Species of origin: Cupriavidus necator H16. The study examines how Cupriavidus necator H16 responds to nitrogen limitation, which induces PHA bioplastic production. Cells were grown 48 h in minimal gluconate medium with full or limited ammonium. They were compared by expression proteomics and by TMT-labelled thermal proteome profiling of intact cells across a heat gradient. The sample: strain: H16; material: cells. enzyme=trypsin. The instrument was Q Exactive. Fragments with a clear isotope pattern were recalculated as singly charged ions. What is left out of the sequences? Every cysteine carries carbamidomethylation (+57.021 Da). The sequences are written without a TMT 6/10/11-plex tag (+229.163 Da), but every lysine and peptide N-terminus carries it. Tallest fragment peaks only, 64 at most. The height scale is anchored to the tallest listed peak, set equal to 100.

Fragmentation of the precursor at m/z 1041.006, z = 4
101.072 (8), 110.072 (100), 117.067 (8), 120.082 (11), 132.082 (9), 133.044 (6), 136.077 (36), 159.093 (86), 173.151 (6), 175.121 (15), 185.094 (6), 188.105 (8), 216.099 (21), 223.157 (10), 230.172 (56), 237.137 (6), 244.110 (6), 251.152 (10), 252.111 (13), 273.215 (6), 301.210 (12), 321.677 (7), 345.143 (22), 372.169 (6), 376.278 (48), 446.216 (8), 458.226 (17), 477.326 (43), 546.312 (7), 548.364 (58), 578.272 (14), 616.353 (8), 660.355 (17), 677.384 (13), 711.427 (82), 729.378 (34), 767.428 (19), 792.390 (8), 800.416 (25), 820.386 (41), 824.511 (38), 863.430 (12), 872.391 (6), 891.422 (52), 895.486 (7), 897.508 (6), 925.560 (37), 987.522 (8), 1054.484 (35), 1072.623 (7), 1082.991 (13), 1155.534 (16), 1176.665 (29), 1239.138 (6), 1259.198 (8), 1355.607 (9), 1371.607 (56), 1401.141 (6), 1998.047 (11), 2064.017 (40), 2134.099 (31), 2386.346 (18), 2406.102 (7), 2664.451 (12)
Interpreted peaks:
m/z 110.072: imm H
m/z 159.093: imm W
m/z 711.427: y4+
m/z 548.364: y3+
m/z 1371.607: b11+
m/z 230.172: tag ion
m/z 891.422: b7+
m/z 376.278: y1+
m/z 477.326: y2+
m/z 820.386: b6+
m/z 824.511: y5+
m/z 925.560: y6+
m/z 136.077: imm Y
m/z 1054.484: b8+
m/z 2134.099: y16+
m/z 1176.665: y8+
m/z 216.099: internal-TN
m/z 660.355: b5+
m/z 1155.534: b9+
m/z 252.111: internal-HN
m/z 1082.991: b17++
m/z 301.210: b1+
m/z 863.430: a7+
m/z 120.082: imm F
m/z 223.157: internal-HL-CO
m/z 251.152: internal-HL
m/z 1355.607: b22-H2O++
m/z 792.390: a6+
m/z 101.072: imm Q
m/z 188.105: internal-TN-CO
m/z 546.312: b4+
m/z 244.110: internal-GW
m/z 372.169: internal-WQG
m/z 273.215: a1+
m/z 237.137: internal-VH
m/z 133.044: imm C(cam)
Best candidate: ASGTNCAYTTDWQGWVHLESFSAWHNTLYATK
Estimated probability: 0.99
Modifications: only the fixed ones; Matched intensity: 74%; Bonds covered: 17 of 31; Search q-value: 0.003; Protein match: sn-glycerol-3-phosphate-binding periplasmic protein UgpB (ugpB, Q0K995); Location: 182-213; Measured neutral mass: 4159.995 Da